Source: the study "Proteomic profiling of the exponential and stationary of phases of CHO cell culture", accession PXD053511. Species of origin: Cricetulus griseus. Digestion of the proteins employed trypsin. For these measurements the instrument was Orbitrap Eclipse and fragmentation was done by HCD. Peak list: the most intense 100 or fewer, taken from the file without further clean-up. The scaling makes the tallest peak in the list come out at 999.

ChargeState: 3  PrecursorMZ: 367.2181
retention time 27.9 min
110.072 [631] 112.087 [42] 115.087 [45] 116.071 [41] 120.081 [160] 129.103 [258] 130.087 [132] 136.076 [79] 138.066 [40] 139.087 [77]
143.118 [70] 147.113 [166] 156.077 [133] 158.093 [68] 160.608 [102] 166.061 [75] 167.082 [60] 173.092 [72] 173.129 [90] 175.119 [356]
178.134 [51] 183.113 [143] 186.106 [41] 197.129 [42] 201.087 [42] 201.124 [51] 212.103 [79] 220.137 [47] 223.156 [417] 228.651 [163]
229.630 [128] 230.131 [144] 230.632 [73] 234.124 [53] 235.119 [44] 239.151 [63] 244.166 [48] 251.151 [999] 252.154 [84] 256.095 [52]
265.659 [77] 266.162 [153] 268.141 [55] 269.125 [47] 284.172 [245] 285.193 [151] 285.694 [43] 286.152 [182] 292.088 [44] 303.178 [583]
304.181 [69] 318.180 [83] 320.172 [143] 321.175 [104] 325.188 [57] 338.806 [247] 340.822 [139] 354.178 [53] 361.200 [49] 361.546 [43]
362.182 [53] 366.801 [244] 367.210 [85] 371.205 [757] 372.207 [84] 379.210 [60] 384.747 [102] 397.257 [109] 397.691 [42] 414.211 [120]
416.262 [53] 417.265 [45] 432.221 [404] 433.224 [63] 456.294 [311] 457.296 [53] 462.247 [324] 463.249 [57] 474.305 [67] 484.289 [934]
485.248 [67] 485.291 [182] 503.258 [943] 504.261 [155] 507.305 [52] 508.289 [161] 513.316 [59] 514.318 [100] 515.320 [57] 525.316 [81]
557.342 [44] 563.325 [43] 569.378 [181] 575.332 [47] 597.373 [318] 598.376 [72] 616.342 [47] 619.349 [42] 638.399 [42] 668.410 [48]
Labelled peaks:
  147.113 y1 +K
  284.172 y2 +H
  397.257 y3 +I
  525.316 y4 +Q
  638.399 y5 +L
  251.151 b2 +HL
  462.247 b4 +PN
  575.332 b5 +L
  129.103 y1-H2O
  130.087 y1-NH3
  266.162 y2-H2O
  507.305 y4-H2O
  508.289 y4-NH3
  223.156 a2
  361.546 precursor-NH3³⁺
  325.188 internal-LPN
  379.210 internal-QIH
  110.072 imm(H)
  252.154 b2 iso1
  463.249 b4 iso1
Matches:
1. HLPNLQIHK [0.99]
Monoisotopic mass: 1098.6298 Da
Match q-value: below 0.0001
Measured neutral mass: 1098.632 Da
Residues the ladder does not order: H1-L2, P3-N4
Probably co-isolated: VRDLLAEQR/3 at m/z 367.21, with y1 175.119, y2 303.178, b3 371.205, y3 432.221, b4 484.289, y4 503.258, b5 597.373, y5 616.342, b6 668.410